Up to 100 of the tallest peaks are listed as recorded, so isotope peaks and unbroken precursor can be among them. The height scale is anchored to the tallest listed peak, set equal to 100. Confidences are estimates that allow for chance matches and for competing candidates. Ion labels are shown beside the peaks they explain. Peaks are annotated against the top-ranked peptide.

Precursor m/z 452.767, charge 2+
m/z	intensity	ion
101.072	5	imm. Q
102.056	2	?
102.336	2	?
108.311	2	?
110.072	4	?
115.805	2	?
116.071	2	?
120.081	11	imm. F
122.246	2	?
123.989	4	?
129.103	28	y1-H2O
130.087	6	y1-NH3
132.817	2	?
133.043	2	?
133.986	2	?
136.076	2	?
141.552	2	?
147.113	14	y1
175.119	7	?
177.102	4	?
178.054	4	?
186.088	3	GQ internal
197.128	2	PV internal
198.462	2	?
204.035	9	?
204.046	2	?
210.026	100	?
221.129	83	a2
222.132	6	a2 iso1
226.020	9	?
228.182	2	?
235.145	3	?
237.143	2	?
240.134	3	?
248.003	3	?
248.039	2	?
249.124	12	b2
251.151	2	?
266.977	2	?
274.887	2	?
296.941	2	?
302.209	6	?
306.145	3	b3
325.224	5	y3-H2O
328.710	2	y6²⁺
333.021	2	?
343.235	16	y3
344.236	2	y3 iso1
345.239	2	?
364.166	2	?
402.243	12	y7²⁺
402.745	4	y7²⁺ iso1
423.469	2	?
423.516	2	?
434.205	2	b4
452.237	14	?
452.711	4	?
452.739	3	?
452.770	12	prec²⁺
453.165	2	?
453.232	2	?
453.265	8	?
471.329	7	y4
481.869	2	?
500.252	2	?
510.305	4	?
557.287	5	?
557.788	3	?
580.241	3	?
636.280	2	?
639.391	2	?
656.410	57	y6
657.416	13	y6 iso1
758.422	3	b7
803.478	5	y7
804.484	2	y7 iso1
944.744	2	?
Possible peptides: {"TFGQKPVK": "99%"}
Modifications: none | Molecular formula: C42H69N11O11 | Theoretical neutral mass: 903.5178 Da | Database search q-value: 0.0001

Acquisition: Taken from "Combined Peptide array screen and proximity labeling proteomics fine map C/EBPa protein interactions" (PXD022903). Sample organism: Homo sapiens. The digestion used trypsin. The spectra were recorded with HCD fragmentation.